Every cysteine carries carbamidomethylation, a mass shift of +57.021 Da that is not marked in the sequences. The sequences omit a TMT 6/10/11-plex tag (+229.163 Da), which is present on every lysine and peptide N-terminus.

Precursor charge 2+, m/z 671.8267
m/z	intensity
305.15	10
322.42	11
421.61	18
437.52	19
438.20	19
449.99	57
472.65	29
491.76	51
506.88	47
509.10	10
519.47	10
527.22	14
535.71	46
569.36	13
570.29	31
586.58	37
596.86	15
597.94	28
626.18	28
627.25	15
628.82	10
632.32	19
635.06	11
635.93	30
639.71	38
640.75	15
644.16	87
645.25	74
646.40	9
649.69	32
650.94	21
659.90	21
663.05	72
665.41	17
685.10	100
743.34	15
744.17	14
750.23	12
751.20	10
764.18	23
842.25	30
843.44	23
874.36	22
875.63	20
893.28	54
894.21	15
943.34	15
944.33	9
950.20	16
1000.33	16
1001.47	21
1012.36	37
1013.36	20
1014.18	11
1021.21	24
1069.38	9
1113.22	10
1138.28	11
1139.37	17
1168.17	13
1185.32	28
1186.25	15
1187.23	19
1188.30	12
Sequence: TCCLEGAFR, high
Mods: only the fixed ones
Formula: C53[13C]4H92N15[15N]O17S2
Theoretical neutral mass: 1341.6372 Da
Precursor mass error: +1.2 ppm
Cleavages seen: 5 of 8
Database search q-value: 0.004
Measured neutral mass: 1341.639 Da
Peak identities: 449.99 y4, 1012.36 y8, 506.88 y8++, 764.18 b4, 893.28 b5, 950.20 b6, 1021.21 b7, 663.05 parent-H2O++, 894.21 b5 isotope, 1013.36 y8 isotope

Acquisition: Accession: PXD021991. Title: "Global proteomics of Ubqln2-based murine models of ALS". Species in the dataset: Homo sapiens and Mus musculus. Conditions of this sample: material: hippocampus; tmt channels: Ubqln2 knockout and wild type littermates mixed; method: TMT10-plex SPS-MS3, Orbitrap Fusion; fraction: 5. Digest: trypsin. The fragments were produced by CID. Fragments were measured at unit resolution, so match them within 0.5 m/z.